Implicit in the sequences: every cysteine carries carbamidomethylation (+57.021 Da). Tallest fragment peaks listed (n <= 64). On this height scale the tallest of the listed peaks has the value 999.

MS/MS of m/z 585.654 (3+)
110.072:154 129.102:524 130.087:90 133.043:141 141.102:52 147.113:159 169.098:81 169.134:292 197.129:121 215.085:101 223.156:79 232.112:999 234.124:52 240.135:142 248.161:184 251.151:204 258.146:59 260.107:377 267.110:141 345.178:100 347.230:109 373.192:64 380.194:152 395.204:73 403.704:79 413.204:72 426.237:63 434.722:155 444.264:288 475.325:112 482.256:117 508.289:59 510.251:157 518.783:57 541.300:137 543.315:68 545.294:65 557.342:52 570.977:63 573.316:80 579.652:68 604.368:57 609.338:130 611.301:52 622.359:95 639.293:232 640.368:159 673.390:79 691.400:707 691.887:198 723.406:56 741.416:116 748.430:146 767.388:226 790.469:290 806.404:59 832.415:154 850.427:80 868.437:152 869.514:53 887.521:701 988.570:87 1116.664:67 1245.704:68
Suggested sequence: CVLHEKTPVSEKVTK
Match confidence: 0.99
Formula: C76H131N21O24S
Monoisotopic mass: 1753.9397 Da
Bonds covered: 13 of 14
Residues whose order the peaks leave open: C1-V2
Fragment ions:
110.072 154 imm H
129.102 524 y1-H2O
130.087 90 y1-NH3
133.043 141 a1
141.102 52 none
147.113 159 y1
169.098 81 none
169.134 292 int. PV-CO
197.129 121 int. PV
215.085 101 none
223.156 79 int. LH-CO
232.112 999 a2
234.124 52 none
240.135 142 int. EK-H2O
248.161 184 y2
251.151 204 int. LH
258.146 59 int. EK
260.107 377 b2
267.110 141 int. HE
345.178 100 int. SEK
347.230 109 y3
373.192 64 b3
380.194 152 int. LHE
395.204 73 int. HEK
403.704 79 none
413.204 72 int. PVSE
426.237 63 none
434.722 155 b7++
444.264 288 y8++
475.325 112 y4
482.256 117 a4
508.289 59 int. LHEK
510.251 157 b4
518.783 57 none
541.300 137 int. PVSEK
543.315 68 none
545.294 65 none
557.342 52 none
570.977 63 none
573.316 80 none
579.652 68 precursor-H2O+++
604.368 57 y5
609.338 130 none
611.301 52 a5
622.359 95 none
639.293 232 b5
640.368 159 int. PVSEKV
673.390 79 y6-H2O
691.400 707 y6
691.887 198 y12++
723.406 56 none
741.416 116 none
748.430 146 y13++
767.388 226 b6
790.469 290 y7
806.404 59 none
832.415 154 none
850.427 80 b7-H2O
868.437 152 b7
869.514 53 y8-H2O
887.521 701 y8
988.570 87 y9
1116.664 67 y10
1245.704 68 y11

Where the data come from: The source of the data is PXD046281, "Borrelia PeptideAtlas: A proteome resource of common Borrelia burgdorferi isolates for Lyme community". The sample was taken from Borreliella burgdorferi.